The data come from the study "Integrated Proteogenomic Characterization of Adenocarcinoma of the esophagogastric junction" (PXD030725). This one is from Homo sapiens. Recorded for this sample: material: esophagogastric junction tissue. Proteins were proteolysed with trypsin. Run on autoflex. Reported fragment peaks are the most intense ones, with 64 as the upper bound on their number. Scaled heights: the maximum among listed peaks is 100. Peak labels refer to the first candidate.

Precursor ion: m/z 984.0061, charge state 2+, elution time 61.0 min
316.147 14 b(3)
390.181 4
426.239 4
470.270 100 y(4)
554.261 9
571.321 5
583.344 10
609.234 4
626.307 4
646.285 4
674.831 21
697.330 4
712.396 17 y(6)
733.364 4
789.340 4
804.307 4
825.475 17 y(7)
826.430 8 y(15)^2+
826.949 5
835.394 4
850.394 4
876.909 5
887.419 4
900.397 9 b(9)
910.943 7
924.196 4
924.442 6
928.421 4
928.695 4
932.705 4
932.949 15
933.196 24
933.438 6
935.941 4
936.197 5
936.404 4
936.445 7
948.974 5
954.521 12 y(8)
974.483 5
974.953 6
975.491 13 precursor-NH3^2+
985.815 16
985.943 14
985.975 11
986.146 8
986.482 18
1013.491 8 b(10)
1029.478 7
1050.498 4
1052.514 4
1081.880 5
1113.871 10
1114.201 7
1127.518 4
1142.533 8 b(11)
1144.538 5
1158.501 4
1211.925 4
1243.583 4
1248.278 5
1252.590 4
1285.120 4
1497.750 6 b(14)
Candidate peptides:
#1 SEVIGDGNQIEIEIPPTR, probability 0.90
PTMs: none; Formula: C84H139N23O31; Matched intensity: 38%; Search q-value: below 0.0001; Source protein: Phenylalanine--tRNA ligase beta subunit (FARSB, Q9NSD9); Position in protein: 338-355; Protein's organism: Homo sapiens; Measured neutral mass: 1965.998 Da; Residues whose order the peaks leave open: S1-V3, I4-Q9, E13-I14, P15-R18